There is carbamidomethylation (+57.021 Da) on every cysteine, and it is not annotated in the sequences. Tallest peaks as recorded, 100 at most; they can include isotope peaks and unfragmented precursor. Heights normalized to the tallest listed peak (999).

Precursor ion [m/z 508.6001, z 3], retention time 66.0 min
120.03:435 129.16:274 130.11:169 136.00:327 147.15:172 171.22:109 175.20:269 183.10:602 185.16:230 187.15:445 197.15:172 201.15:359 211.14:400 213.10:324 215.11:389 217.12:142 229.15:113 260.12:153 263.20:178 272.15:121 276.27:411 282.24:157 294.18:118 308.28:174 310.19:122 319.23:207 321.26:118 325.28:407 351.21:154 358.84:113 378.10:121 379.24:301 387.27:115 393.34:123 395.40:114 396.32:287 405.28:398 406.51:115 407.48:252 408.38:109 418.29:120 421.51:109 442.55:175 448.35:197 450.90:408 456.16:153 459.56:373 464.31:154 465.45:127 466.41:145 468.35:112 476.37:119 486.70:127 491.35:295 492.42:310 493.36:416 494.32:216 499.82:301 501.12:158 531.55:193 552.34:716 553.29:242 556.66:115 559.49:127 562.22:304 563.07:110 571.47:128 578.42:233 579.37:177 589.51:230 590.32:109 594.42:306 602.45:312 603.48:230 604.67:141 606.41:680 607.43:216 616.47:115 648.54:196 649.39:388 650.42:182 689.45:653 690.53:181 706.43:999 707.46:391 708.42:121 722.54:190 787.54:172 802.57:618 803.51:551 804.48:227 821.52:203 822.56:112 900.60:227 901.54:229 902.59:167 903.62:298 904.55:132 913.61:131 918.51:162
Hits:
1. LPPLANPDGPFETR | confident
Theoretical neutral mass: 1522.7780 Da
Precursor mass error: +0.3 ppm
Intensity explained: 29%
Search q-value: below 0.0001
Source protein: Uncharacterized protein (TGME49_286600, S8FBH9)
Residues: 238-251
Neutral mass: 1522.778 Da
Residues whose order the peaks leave open: L1-P2, L4-A5
Interpreted peaks:
- 120.03: immonium F
- 175.20: y1
- 211.14: b2
- 276.27: y2
- 308.28: b3
- 325.28: y5^2
- 387.27: y3-H2O
- 405.28: y3
- 492.42: b5
- 552.34: y4
- 553.29: y4 iso1
- 606.41: b6
- 607.43: b6 iso1
- 649.39: y5
- 650.42: y5 iso1
- 706.43: y6
- 707.46: y6 iso1
- 821.52: y7
- 822.56: y7 iso1
- 918.51: y8

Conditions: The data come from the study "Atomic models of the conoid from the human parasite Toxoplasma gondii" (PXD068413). Organism(s): Toxoplasma gondii. Protease for the digest: trypsin. Spectra were acquired on Orbitrap Eclipse. Fragment tolerance: 0.5 m/z.